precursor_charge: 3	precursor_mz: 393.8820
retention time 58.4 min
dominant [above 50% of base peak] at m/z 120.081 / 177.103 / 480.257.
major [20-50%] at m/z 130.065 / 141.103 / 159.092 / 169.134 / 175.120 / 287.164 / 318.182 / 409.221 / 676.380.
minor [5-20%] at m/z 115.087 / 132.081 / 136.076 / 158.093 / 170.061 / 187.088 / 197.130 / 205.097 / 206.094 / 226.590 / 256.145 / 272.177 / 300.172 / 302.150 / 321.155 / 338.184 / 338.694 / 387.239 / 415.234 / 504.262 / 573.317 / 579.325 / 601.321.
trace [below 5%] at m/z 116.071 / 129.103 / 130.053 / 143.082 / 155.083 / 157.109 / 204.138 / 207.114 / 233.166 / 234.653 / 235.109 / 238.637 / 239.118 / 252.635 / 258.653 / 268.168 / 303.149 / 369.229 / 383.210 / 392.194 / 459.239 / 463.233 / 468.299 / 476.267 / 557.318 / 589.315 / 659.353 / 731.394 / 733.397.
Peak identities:
175.120  y1
338.184  y2
409.221  y3
480.257  y4
579.325  y5
676.380  y6
338.694  y6++
205.097  b2
318.182  b3
504.262  b4
601.321  b5
157.109  y1-H2O
158.093  y1-NH3
321.155  y2-NH3
392.194  y3-NH3
463.233  y4-NH3
659.353  y6-NH3
187.088  b2-H2O
300.172  b3-H2O
177.103  a2
476.267  a4
573.317  a5
115.087  internal-AA-CO
143.082  internal-AA
169.134  internal-PV-CO
197.130  internal-PV
207.114  internal-AY-CO
235.109  internal-AY
268.168  internal-PVA
383.210  internal-WPV
120.081  imm. F
136.076  imm. Y
159.092  imm. W
Putative IDs:
#1 GFIWPVAAYR (confidence 0.99)
PTMs: none
Calculated mass: 1178.6237 Da
Explained intensity: 76%

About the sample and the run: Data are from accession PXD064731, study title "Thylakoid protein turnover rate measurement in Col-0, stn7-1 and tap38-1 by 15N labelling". The specimen is from Arabidopsis thaliana. Recorded for this sample: strain: Col-0; genotype: wild type; treatment: 15N metabolic labelling. Proteolysis: trypsin. Spectra were recorded on Orbitrap Exploris 240 using HCD fragmentation.